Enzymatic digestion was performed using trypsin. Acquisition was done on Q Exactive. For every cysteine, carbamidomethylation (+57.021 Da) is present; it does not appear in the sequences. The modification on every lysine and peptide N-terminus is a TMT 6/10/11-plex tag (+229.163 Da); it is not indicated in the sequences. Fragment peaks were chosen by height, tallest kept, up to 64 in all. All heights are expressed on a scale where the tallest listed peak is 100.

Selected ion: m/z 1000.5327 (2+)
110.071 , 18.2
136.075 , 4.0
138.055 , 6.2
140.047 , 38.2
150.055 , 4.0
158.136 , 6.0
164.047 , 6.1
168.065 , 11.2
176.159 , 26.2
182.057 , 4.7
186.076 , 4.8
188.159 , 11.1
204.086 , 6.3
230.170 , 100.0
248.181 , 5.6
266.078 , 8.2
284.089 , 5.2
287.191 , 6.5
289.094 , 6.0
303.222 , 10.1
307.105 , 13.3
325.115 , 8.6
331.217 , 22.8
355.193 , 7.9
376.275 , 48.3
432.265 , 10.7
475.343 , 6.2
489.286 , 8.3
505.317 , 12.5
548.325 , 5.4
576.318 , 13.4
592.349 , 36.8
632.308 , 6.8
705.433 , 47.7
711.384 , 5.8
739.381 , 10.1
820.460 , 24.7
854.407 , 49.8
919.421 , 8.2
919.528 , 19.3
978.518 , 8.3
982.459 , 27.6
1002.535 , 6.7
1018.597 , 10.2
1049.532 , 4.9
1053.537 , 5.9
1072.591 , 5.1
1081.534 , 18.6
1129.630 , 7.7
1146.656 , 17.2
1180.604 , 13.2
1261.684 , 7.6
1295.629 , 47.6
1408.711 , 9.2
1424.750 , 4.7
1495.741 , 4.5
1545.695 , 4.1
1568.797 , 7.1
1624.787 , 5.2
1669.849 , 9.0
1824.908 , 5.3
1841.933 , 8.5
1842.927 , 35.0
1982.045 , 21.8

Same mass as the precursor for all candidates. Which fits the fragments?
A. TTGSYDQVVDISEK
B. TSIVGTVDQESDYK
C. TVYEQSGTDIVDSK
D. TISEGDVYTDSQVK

Candidate A, TTGSYDQVVDISEK. Matched fragment ions of the b and y series: 25 for A, 4 for B, 4 for C and 5 for D.

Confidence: 99%
Fragment annotation:
  136.075 Y immonium
  230.170 intact tag
  303.222 a_1
  331.217 b_1
  376.275 y_1
  432.265 b_2
  489.286 b_3
  505.317 y_2
  548.325 a_4
  576.318 b_4
  592.349 y_3
  705.433 y_4
  711.384 a_5
  739.381 b_5
  820.460 y_5
  854.407 b_6
  919.528 y_6
  982.459 b_7
  1018.597 y_7
  1053.537 a_8
  1081.534 b_8
  1129.630 y_8-NH3
  1146.656 y_8
  1180.604 b_9
  1261.684 y_9
  1295.629 b_10
  1408.711 b_11
  1424.750 y_10
  1495.741 b_12
  1568.797 y_12
  1624.787 b_13
  1669.849 y_13